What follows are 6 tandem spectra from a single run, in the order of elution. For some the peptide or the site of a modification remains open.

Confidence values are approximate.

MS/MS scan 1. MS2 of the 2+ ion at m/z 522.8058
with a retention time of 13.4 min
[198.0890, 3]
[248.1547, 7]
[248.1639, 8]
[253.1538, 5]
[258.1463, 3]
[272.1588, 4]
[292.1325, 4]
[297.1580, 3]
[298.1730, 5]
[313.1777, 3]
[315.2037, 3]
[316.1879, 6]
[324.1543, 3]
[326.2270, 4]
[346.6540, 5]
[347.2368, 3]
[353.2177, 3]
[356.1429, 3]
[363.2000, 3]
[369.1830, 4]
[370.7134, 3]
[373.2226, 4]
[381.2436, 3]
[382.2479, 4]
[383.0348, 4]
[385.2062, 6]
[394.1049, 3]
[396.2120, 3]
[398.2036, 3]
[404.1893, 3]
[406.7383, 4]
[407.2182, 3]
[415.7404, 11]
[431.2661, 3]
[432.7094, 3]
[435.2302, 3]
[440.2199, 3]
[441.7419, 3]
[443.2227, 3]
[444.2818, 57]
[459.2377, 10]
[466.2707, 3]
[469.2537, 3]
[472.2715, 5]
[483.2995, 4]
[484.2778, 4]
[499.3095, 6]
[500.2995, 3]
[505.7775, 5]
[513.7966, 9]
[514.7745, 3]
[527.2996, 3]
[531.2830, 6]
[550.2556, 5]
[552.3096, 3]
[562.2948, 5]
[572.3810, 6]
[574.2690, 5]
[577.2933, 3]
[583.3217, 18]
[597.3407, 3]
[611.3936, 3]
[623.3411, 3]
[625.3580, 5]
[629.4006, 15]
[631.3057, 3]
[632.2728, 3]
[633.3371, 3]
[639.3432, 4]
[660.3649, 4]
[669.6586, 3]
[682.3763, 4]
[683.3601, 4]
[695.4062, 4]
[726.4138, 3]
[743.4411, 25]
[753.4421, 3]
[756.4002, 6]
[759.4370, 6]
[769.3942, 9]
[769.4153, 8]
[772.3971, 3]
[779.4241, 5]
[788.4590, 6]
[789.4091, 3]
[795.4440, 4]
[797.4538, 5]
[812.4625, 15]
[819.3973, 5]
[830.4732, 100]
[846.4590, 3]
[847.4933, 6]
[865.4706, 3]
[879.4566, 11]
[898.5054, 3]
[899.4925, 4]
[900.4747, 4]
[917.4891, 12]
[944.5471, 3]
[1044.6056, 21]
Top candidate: TLSNGKPVTK, probability 95%
Chemical formula: C45H81N13O15 | Theoretical neutral mass: 1043.5975 Da | Explained intensity: 47% | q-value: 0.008 | Source protein: Malate synthase A (aceB, P08997) | Position in protein: 467-476 | Observed mass: 1043.597 Da
Ions assigned: y2+ +TK = 248.1639; y4+ +PV = 444.2818; y5+ +K = 572.3810; y6+ +G = 629.4006; y6++ = 315.2037; y7+ +N = 743.4411; y8+ +S = 830.4732; y8++ = 415.7404; b8+ = 797.4538; b9+ +T = 898.5054; y6-H2O+ = 611.3936; y7-NH3+ = 726.4138; y8-H2O+ = 812.4625; y8-H2O++ = 406.7383; b4-H2O+ = 398.2036; b6-H2O+ = 583.3217; precursor-H2O++ = 513.7966; precursor+ = 1044.6056; GKPV internal = 382.2479

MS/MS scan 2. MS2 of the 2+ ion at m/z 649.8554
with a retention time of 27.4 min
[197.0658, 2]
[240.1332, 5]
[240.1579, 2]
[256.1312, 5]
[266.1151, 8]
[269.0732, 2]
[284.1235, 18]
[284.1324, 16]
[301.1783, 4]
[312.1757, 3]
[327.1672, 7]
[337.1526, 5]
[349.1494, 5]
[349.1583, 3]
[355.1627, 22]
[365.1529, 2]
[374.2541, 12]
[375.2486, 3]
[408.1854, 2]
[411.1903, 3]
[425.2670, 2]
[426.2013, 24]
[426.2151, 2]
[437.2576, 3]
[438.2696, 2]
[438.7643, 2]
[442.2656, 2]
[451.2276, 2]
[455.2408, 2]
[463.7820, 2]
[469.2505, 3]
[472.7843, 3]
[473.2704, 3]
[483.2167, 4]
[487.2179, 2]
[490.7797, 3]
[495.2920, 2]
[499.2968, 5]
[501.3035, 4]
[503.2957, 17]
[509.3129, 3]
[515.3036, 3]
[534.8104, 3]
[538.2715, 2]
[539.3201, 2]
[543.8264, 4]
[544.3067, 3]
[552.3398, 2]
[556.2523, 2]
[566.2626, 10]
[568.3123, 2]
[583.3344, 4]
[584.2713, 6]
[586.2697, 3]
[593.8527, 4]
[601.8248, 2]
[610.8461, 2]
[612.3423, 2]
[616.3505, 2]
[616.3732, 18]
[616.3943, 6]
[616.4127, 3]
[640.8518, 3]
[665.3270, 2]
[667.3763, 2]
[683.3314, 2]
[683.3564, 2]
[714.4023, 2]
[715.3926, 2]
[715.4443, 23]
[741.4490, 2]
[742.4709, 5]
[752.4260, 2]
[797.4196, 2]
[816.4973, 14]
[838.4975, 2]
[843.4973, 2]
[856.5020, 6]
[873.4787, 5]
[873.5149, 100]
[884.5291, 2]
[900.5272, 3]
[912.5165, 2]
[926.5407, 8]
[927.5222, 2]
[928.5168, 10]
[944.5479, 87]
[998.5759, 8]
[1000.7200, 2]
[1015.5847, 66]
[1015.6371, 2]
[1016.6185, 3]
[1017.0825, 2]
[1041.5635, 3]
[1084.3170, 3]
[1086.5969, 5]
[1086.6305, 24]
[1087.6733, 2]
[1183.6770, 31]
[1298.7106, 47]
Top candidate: unidentified
Observed mass: 1297.696 Da

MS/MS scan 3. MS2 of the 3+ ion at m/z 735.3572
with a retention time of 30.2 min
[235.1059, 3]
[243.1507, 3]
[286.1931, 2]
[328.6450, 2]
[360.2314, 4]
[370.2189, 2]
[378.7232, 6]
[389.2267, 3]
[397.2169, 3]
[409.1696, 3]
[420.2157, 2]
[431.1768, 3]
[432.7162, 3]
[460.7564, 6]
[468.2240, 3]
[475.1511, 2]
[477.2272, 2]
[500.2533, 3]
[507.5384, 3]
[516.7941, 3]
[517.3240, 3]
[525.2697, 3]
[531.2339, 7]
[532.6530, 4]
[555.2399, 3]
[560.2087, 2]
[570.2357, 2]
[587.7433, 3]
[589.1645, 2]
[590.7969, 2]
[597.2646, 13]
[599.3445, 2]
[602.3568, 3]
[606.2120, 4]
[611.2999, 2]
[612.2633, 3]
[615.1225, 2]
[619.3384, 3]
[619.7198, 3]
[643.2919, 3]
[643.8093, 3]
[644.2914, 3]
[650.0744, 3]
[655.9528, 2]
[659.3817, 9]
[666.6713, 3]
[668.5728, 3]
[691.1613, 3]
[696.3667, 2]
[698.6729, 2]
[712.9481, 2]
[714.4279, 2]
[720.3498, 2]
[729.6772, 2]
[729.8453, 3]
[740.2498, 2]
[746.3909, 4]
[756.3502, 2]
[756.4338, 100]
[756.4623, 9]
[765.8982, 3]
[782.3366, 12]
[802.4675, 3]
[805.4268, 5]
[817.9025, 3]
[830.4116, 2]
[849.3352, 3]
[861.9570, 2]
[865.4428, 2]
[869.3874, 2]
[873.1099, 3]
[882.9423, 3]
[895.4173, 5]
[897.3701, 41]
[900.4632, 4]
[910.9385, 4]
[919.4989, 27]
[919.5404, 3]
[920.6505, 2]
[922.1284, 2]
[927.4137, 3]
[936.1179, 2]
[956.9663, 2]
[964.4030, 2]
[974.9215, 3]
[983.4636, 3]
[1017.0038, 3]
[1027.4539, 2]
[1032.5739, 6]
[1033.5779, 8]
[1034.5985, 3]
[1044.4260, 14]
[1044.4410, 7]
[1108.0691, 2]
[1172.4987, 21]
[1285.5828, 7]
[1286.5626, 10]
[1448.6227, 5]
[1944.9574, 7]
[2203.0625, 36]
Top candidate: no peptide assigned
Observed mass: 2203.050 Da

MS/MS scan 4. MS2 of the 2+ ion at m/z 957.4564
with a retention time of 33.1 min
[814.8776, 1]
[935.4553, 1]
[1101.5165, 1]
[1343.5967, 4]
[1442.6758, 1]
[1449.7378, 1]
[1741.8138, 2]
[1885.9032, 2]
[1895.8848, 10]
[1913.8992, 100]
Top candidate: no reliable match
Observed mass: 1912.898 Da

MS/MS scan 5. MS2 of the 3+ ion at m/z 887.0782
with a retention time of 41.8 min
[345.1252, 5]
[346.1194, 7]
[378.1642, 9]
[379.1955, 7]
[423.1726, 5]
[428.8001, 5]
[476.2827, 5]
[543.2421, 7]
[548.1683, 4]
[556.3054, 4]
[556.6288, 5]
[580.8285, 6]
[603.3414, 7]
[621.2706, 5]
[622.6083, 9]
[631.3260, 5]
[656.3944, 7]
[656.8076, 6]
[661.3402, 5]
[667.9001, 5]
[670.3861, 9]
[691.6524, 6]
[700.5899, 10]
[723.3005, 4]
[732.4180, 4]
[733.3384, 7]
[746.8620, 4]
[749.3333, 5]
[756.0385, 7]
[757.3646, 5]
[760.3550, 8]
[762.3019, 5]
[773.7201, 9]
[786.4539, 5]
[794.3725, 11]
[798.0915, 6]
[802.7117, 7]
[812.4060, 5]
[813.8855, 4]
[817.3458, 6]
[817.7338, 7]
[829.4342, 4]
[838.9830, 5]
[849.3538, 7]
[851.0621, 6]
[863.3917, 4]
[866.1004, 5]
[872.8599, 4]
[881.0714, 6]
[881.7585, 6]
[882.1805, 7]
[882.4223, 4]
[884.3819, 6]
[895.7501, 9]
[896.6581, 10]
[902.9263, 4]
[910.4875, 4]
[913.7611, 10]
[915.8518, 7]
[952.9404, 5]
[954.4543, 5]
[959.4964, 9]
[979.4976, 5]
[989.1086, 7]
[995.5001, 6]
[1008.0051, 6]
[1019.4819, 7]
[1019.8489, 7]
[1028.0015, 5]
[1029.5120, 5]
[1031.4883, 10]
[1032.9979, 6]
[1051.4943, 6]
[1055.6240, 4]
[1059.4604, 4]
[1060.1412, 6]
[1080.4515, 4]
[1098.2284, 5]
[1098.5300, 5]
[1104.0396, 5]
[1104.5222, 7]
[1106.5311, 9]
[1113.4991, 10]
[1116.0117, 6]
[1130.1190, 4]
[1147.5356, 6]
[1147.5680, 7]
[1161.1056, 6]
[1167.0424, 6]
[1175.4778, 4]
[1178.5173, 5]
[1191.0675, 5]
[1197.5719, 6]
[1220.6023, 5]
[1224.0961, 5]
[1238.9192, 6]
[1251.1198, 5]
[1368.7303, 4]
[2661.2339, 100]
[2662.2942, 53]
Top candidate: no reliable match
Observed mass: 2658.213 Da

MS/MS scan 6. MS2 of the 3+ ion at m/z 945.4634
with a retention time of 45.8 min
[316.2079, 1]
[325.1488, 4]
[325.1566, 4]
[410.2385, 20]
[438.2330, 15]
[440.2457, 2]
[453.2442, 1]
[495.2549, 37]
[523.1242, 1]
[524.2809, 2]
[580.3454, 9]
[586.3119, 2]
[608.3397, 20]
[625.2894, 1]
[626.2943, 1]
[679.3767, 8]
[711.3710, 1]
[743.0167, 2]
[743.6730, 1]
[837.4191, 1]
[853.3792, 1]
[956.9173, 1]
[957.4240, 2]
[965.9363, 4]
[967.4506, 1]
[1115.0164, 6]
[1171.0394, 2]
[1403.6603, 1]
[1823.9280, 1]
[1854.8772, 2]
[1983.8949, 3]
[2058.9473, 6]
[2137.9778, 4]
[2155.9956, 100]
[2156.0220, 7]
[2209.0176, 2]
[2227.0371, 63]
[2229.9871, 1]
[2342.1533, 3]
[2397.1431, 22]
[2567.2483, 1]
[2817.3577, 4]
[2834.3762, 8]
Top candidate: none found
Observed mass: 2833.368 Da

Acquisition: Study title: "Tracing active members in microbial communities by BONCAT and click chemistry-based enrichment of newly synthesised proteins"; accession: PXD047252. Species in the dataset: Saccharomyces cerevisiae and Escherichia coli str. K-12 substr. W3110. Conditions of this sample: extract: newly synthesised protein eluate (amino acid-blocked streptavidin beads). Digested with trypsin. MS instrument: Bruker Daltonics timsTOF series.